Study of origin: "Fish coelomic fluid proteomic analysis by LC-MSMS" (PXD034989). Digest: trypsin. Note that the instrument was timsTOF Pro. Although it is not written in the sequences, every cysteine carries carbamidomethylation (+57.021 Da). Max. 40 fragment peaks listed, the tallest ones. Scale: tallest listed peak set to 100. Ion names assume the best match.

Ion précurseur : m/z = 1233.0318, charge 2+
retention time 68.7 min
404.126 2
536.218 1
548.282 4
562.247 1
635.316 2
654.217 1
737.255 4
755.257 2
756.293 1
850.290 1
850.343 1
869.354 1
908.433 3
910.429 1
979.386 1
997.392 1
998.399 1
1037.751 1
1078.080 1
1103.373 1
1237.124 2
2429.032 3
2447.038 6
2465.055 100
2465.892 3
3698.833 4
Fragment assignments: 548.28 [y5], 635.32 [y6 +S], 908.43 [y8 +CL], 404.13 [b3 +CQD], 654.22 [b5 +SY], 755.26 [b6 +T], 997.39 [b8 +LE], 737.26 [b6-H2O], 850.34 [b7-H2O], 979.39 [b8-H2O], 2465.06 [precursor], 998.40 [b8 isotope]
Proposed peptides:
  CQDSYTLEGTDSTVCLSGGWTK (0.90)
Mods: only the fixed ones
Molecular formula: C102H157N27O40S2
Precursor error: -1.3 ppm
Explained intensity: 81%
Cleavages seen: 7 of 21
From protein: Complement factor H-like (LOC115170075, A0A674CVR4)
Protein positions: 188-209
Observed mass: 2464.049 Da
Residues whose order the peaks leave open: C1-D3, S4-Y5, L7-E8, G9-V14, C15-L16, G18-K22